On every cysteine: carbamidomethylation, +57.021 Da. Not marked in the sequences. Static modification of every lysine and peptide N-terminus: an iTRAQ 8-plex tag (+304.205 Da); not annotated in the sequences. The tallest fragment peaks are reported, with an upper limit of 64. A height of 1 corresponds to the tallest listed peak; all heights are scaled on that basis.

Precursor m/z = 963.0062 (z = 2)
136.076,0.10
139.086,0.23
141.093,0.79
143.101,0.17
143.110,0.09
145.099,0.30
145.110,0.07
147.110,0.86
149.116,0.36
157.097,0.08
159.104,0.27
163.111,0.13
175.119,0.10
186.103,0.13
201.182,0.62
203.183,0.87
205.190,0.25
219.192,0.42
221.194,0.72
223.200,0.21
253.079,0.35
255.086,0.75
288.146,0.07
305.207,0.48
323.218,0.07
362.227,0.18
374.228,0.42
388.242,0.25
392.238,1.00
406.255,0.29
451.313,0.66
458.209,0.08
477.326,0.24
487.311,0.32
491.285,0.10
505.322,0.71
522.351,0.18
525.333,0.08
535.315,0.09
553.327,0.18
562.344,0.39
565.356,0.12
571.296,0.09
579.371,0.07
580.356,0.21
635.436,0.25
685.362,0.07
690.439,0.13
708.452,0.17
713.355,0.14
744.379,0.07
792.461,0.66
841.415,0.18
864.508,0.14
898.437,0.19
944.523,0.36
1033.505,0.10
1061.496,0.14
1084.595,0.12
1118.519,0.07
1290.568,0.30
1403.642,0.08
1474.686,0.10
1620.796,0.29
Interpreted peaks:
  451.31 y1 +K
  522.35 y2 +A
  635.44 y3 +L
  864.51 y6 +GGD
  1084.60 y8 +GY
  406.26 b1 +T
  553.33 b2 +F
  713.36 b3 +C
  841.42 b4 +Q
  898.44 b5 +G
  1061.50 b6 +Y
  1118.52 b7 +G
  1290.57 b9 +GD
  1403.64 b10 +L
  1474.69 b11 +A
  505.32 y2-NH3
  535.32 b2-H2O
  525.33 a2
  685.36 a3
  1033.51 a6
  136.08 imm. Y
Candidate sequences:
- TFCQGYGGDLAK (confidence 99%)
Modified residues: only the fixed ones
Molecular formula: C71[13C]14H133N21[15N]2O25S
Theoretical neutral mass: 1923.9974 Da
Bonds covered: 10 of 11
Protein: C-type lectin 4 (C7M84_010518, A0A3R7SQW2)
Protein positions: 45-56
Organism: Penaeus vannamei
Observed mass: 1923.998 Da
Order taken from the database: G8-D9

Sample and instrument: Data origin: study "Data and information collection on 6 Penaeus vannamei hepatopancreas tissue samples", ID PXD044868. Sample origin: Penaeus vannamei. Experimental condition: material: hepatopancreas; treatment: white spot syndrome virus infection; time: 12 h post infection. Enzyme: trypsin. Instrument | Q Exactive HF.